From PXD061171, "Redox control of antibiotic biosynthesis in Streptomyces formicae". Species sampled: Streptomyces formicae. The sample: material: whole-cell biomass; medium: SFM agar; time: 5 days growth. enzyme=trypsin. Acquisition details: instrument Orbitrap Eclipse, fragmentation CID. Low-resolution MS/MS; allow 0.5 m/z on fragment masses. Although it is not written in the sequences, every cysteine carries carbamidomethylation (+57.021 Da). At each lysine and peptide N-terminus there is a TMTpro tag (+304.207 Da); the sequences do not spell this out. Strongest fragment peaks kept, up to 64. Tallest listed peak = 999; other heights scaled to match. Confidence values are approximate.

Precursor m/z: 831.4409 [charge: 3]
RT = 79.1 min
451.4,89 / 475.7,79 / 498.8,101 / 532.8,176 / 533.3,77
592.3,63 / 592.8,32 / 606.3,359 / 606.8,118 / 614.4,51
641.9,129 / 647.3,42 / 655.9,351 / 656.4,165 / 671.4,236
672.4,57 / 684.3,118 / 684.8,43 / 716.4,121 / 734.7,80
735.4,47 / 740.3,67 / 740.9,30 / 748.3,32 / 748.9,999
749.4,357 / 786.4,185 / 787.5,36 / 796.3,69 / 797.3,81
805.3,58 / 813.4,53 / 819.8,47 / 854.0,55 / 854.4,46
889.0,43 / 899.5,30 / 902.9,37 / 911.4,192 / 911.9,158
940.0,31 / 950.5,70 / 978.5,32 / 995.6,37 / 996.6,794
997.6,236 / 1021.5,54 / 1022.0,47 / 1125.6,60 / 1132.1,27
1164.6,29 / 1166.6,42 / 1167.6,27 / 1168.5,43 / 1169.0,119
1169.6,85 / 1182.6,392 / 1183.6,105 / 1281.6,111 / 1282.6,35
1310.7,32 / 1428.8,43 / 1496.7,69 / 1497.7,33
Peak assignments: y1 +K (451.4); y2 +Y (614.4); y3 +G (671.4); y4 +D (786.4); y5 +I (899.5); y6 +P (996.6); y6^2+ (498.8); y7 +E (1125.6); y8 +G (1182.6); y9 +V (1281.6); y10 +F (1428.8); y13^2+ +PHN (889.0); b3 +YFT (716.4); b4 +P (813.4); b5 +H (950.5); b6^2+ +N (532.8); b7^2+ +F (606.3); b8 +V (1310.7); b8^2+ (655.9); b9^2+ +G (684.3); b10 +E (1496.7); b10^2+ (748.9); b11^2+ +P (797.3); b12^2+ +I (854.0); b13^2+ +D (911.4); b15^2+ +GY (1021.5); y6-18 (978.5); y8-18 (1164.6); y3 isotope (672.4); y4 isotope (787.5); y6 isotope (997.6); y8 isotope (1183.6); y9 isotope (1282.6); b10 isotope (1497.7)
Rank 1: YFTPHNFVGEPIDGYK
Conf.: 99%
Molecular formula: C106[13C]14H172N22[15N]4O31 | Calculated mass: 2491.3033 Da | Error: -1.0 ppm | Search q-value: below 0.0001 | Source protein: D-alanyl-D-alanine dipeptidase (KY5_1125, A0A291Q3P6) | Species: Streptomyces formicae | Measured neutral mass: 2491.301 Da | Residues whose order the peaks leave open: Y1-T3